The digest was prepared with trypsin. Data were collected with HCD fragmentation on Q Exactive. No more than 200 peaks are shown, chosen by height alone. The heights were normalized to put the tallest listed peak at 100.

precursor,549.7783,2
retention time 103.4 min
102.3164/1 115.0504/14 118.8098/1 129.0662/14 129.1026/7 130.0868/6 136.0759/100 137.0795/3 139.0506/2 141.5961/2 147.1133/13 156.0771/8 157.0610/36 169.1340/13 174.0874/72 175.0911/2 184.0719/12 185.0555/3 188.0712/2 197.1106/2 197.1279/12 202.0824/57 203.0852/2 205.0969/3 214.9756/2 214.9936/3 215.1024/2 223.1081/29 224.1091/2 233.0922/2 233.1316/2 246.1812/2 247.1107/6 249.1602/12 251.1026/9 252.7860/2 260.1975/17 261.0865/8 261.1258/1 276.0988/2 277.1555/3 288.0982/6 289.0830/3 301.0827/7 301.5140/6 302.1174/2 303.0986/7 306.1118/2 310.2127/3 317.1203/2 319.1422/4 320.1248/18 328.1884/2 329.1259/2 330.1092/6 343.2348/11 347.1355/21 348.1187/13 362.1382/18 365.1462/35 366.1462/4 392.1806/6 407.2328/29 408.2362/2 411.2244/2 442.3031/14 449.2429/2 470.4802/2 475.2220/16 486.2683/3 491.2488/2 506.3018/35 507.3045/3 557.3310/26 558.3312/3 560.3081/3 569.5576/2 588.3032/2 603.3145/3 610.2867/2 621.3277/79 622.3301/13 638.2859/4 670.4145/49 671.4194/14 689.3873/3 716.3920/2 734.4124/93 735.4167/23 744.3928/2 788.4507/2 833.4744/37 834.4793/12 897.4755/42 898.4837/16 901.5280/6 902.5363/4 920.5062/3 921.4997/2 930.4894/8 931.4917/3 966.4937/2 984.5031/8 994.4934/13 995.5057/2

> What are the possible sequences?
NSYLDVM(+15.99)LK - 0.99

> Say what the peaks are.
y1-H2O	129.1026
y1-NH3	130.0868
imm Y	136.0759
imm Y+i	137.0795
y1	147.1133
a2	174.0874
a2+i	175.0911
b2-H2O	184.0719
b2-NH3	185.0555
b2	202.0824
b2+i	203.0852
internal DV	215.1024
internal SY-CO	223.1081
internal SY-CO+i	224.1091
internal SY-H2O	233.0922
internal M(+15.99)L-CO	233.1316
internal VM(+15.99)	247.1107
internal YL-CO	249.1602
internal SY	251.1026
y2	260.1975
internal M(+15.99)L	261.1258
internal YL	277.1555
internal LDV	328.1884
y3-CH4SO	343.2348
b3-H2O	347.1355
b3-NH3	348.1187
internal DVM(+15.99)	362.1382
b3	365.1462
b3+i	366.1462
internal YLD	392.1806
y3	407.2328
y3+i	408.2362
y4-CH4SO	442.3031
y7²⁺	449.2429
internal LDVM(+15.99)	475.2220
internal YLDV	491.2488
y4	506.3018
y4+i	507.3045
y5-CH4SO	557.3310
y5-CH4SO+i	558.3312
y5-H2O	603.3145
y5	621.3277
y5+i	622.3301
y6-CH4SO	670.4145
y6-CH4SO+i	671.4194
y6	734.4124
y6+i	735.4167
y7-CH4SO	833.4744
y7-CH4SO+i	834.4793
y7	897.4755
y7+i	898.4837
y8-CH4SO	920.5062
y8-H2O	966.4937
y8	984.5031

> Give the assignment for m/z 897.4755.
m/z 897.4755 is y7: the last 7 residues (YLDVMLK), charge 1+.

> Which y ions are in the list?
y1, y2, y3, y4, y5, y6, y7 and y8.